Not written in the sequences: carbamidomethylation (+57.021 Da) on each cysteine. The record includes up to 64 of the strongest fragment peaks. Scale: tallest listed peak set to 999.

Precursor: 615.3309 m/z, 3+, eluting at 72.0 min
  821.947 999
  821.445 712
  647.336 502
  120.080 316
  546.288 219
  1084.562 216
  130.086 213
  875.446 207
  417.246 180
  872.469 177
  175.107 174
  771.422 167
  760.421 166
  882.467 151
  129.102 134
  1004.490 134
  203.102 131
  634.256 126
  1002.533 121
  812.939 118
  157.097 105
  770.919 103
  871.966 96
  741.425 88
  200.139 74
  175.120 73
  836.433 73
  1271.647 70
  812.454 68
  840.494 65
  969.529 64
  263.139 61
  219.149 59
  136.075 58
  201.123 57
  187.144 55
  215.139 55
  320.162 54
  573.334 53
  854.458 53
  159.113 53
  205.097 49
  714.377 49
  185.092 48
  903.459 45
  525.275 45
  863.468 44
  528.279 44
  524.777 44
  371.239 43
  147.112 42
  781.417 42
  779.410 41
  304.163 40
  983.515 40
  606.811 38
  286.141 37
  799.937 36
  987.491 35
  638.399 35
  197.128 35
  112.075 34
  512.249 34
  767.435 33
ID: TTTLRPAVEDLTELER
Confidence in the match: 99%
Mods: none; Formula: C78H134N22O29; Backbone bonds with an ion: 12 of 15; Species: Pisum sativum; Neutral mass: 1842.971 Da; Order taken from the database: T3-R5, P6-A7
Ions assigned: 175.120: y1, 304.163: y2, 417.246: y3, 546.288: y4, 647.336: y5, 760.421: y6, 875.446: y7, 1004.490: y8, 1271.647: y11, 821.445: y14^2+, 871.966: y15^2+, 203.102: b2, 573.334: b5, 741.425: b7, 840.494: b8, 969.529: b9, 1084.562: b10, 714.377: b13^2+, 770.919: b14^2+, 528.279: y4-H2O, 812.939: y14-NH3^2+, 185.092: b2-H2O, 286.141: b3-H2O, 175.107: a2, 187.144: int. TL-CO, 197.128: int. TL-H2O, 215.139: int. TL, 371.239: int. TLR, 771.422: b14^2+ 13C, 821.947: y14^2+ 13C, 872.469: y15^2+ 13C

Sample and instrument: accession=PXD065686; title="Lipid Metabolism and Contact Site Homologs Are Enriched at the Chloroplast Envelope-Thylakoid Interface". Sample species: Lathyrus oleraceus. Enzyme: trypsin. Data acquired on Orbitrap Eclipse.